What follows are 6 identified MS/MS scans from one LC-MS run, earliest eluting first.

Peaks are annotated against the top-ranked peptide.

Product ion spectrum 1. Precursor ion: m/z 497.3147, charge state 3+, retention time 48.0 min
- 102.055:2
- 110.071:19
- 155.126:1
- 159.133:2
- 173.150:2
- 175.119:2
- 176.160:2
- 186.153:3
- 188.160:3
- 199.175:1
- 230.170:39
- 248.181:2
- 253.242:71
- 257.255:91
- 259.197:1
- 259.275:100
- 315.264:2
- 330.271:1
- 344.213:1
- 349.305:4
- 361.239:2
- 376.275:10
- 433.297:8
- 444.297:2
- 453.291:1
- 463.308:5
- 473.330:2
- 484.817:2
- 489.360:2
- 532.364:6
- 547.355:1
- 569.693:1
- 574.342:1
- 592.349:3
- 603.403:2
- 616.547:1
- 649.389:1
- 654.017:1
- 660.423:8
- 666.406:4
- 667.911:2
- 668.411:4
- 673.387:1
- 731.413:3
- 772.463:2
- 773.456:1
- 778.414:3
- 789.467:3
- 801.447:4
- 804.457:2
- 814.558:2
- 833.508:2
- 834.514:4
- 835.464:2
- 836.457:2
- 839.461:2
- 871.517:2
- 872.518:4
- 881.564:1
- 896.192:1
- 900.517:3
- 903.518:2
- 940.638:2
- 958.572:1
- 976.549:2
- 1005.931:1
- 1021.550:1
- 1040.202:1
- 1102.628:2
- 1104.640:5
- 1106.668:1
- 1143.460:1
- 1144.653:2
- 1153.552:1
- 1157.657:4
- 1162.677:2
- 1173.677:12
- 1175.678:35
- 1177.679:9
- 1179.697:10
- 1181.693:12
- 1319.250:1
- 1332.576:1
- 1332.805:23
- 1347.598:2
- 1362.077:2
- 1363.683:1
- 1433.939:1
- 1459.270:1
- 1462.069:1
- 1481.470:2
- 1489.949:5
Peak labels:
* 230.170 = cleaved tag
* 376.275 = y1
* 433.297 = y2
* 660.423 = y5
* 532.364 = y3
* 789.467 = y6
* 603.403 = y4
* 102.055 = Imm-E
* 344.213 = b2
* 958.572 = b6
* 259.197 = a1
Top hit: [+229.1629]-GGK[+229.1629]EGAVGK[+229.1629]
ID confidence: good
Alternatives: nothing close

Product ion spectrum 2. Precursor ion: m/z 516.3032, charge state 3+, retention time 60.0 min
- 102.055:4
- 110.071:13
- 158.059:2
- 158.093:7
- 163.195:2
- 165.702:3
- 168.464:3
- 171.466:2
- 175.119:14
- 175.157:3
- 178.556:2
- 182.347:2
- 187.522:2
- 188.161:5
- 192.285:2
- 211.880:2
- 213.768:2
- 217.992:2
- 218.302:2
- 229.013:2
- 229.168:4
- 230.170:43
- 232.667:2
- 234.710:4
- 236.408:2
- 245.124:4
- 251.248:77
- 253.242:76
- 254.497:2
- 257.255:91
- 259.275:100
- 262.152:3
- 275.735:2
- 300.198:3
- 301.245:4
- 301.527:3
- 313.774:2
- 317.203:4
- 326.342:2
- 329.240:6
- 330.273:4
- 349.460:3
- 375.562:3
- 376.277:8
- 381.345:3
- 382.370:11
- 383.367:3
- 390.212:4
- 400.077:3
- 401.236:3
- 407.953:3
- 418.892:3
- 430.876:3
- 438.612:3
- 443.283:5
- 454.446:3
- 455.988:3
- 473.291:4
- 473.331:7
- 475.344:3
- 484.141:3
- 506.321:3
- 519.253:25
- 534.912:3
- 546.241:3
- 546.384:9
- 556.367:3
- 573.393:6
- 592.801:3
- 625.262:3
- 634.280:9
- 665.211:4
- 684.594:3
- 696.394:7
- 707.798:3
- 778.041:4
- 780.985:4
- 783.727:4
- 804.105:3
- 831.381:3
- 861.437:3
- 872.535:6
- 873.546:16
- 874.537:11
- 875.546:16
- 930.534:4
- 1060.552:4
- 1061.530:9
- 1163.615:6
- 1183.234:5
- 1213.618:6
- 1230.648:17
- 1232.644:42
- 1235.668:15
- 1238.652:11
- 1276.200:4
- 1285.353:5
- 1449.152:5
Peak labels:
* 230.170 = cleaved tag
* 519.253 = y4
* 175.119 = y1
* 634.280 = y5
* 158.093 = y1-NH3
* 329.240 = b1
* 443.283 = b2
* 301.245 = a1
* 102.055 = Imm-E
* 390.212 = y3
* 245.124 = y2-NH3
* 262.152 = y2
* 556.367 = b3
* 506.321 = b5-NH3++
Top hit: [+229.1629]-VNLK[+229.1629]DEQSR
ID confidence: good
Alternatives: nothing close

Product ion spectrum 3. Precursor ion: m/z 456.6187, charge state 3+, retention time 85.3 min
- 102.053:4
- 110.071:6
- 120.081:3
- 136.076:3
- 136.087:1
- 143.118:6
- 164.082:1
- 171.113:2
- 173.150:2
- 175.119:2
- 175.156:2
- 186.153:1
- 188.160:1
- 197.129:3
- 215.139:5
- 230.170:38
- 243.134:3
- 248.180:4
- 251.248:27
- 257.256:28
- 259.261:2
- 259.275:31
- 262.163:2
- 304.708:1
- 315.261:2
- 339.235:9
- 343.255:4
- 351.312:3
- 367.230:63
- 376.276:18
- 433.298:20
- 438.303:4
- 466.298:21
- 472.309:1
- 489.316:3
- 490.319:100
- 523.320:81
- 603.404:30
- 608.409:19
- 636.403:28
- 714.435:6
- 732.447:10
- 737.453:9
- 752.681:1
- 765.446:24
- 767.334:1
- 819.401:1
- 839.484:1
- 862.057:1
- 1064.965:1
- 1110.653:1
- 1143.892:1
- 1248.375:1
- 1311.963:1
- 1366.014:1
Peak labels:
* 490.319 = y3
* 523.320 = b3
* 367.230 = b1
* 230.170 = cleaved tag
* 603.404 = y4
* 636.403 = b4
* 765.446 = b5
* 466.298 = b2
* 433.298 = y2
* 608.409 = a4
* 376.276 = y1
* 732.447 = y5
* 339.235 = a1
* 737.453 = a5
* 110.071 = Imm-H
* 714.435 = y5-H2O
* 143.118 = GL-CO internal
* 215.139 = LE-CO internal
* 438.303 = a2
* 243.134 = LE internal
* 171.113 = GL internal
* 262.163 = b3++
* 472.309 = y3-H2O
Top hit: [+229.1629]-HVGLELGGK[+229.1629]
ID confidence: firm
Alternatives: nothing close

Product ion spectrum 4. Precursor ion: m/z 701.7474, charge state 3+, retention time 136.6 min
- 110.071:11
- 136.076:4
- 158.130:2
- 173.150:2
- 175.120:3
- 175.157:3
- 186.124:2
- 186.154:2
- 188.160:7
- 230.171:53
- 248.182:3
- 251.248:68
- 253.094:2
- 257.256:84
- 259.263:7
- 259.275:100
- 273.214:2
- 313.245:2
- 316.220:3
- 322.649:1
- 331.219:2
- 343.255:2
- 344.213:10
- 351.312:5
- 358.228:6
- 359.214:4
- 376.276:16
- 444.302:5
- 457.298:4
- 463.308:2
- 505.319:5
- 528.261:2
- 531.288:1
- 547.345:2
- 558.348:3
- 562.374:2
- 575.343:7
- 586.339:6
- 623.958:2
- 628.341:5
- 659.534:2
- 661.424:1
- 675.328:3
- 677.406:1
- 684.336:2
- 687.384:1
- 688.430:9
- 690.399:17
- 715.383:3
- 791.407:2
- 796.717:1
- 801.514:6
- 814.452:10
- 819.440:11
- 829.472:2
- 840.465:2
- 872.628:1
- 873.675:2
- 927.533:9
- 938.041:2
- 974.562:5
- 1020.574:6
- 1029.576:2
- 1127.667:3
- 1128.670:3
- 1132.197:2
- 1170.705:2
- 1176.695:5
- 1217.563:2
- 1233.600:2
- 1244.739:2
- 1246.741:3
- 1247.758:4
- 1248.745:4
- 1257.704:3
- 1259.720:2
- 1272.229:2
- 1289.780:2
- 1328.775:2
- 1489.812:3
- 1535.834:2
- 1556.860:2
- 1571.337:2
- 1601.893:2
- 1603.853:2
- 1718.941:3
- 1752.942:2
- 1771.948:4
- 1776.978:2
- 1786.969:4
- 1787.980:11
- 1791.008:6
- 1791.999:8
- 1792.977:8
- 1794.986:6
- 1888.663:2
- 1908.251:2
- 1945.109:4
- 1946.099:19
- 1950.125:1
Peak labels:
* 230.171 = cleaved tag
* 690.399 = y4
* 376.276 = y1
* 819.440 = y5
* 814.452 = b5
* 344.213 = b1
* 927.533 = b6
* 586.339 = b3
* 505.319 = y2
* 1176.695 = y6
* 457.298 = b2
* 558.348 = a3
* 316.220 = a1
* 684.336 = b4-NH3
* 1289.780 = y7
Top hit: [+229.1629]-NLEDLIK[+229.1629]EGQEK[+229.1629]
ID confidence: good
Alternatives: nothing close

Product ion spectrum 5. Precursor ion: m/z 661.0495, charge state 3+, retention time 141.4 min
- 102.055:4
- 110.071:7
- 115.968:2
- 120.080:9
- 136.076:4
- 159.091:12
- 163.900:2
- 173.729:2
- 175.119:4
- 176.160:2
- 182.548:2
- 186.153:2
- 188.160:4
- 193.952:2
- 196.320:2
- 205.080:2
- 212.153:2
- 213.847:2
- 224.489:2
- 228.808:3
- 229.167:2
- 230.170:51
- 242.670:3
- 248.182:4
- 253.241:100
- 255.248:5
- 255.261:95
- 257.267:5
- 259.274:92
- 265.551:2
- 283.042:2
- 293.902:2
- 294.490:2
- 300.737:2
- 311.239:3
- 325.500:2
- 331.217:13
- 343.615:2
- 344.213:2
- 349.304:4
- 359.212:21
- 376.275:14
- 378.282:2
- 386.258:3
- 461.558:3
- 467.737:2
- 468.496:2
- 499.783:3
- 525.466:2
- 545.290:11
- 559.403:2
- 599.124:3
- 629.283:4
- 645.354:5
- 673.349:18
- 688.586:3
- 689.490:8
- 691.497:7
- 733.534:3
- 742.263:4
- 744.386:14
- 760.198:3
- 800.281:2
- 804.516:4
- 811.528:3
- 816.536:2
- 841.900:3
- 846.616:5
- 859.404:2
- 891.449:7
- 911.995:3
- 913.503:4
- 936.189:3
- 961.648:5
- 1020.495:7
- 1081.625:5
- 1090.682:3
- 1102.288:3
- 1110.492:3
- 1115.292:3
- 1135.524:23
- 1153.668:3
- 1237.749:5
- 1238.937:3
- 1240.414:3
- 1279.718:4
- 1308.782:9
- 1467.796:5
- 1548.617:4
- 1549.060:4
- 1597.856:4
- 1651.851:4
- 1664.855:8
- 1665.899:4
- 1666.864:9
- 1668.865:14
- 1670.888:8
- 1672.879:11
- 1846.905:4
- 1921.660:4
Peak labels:
* 230.170 = cleaved tag
* 1135.524 = b7
* 359.212 = b1
* 673.349 = b3
* 376.275 = y1
* 744.386 = b4
* 331.217 = a1
* 159.091 = Imm-W
* 545.290 = b2
* 1308.782 = y7
* 120.080 = Imm-F
* 891.449 = b5
* 1020.495 = b6
* 1237.749 = y6
* 645.354 = a3
* 961.648 = y4
* 846.616 = y3
* 102.055 = Imm-E
* 1090.682 = y5
* 733.534 = y2
Top hit: [+229.1629]-EWQAFEDLK[+229.1629]K[+229.1629]
ID confidence: firm
Alternatives: nothing close

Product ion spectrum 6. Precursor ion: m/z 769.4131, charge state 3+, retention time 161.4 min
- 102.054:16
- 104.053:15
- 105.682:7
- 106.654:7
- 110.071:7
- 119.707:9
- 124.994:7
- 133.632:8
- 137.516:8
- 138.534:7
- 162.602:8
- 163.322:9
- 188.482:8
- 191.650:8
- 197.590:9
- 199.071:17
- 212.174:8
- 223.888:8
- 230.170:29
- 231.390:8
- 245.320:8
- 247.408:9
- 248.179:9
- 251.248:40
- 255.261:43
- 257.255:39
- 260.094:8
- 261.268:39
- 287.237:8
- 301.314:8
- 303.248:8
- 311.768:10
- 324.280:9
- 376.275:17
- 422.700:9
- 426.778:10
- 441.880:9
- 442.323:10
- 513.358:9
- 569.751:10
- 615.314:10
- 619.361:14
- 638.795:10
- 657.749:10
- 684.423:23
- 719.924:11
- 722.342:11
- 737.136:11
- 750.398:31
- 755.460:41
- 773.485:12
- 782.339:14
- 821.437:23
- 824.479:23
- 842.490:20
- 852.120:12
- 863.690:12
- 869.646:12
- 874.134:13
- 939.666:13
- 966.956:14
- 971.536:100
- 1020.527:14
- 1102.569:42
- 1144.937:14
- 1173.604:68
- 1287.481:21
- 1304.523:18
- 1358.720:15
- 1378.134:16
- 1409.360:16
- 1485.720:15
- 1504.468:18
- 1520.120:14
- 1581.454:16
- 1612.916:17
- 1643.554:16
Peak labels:
* 971.536 = b9
* 1173.604 = b11
* 1102.569 = b10
* 755.460 = b7
* 750.398 = y4
* 230.170 = cleaved tag
* 821.437 = y5
* 824.479 = b8-H2O
* 684.423 = b6
* 842.490 = b8
* 376.275 = y1
* 102.054 = Imm-E
* 104.053 = Imm-M
* 619.361 = y3
* 1020.527 = y7
* 442.323 = b2
* 513.358 = b3
Top hit: [+229.1629]-LVAGGGASEMALAQAMNEK[+229.1629]
ID confidence: firm
Alternatives: nothing close

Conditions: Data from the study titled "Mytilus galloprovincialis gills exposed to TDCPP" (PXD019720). Biological source: Mytilus galloprovincialis. The sample: run type: fraction series; material: gills; mixed conditions: control, solvent control (acetone) and TDCPP 10 µg/L at 7 and 28 days; extract: high pH reversed-phase peptide fraction; fraction: fraction 5. Proteolysis: trypsin. Instrument | LTQ Orbitrap Elite.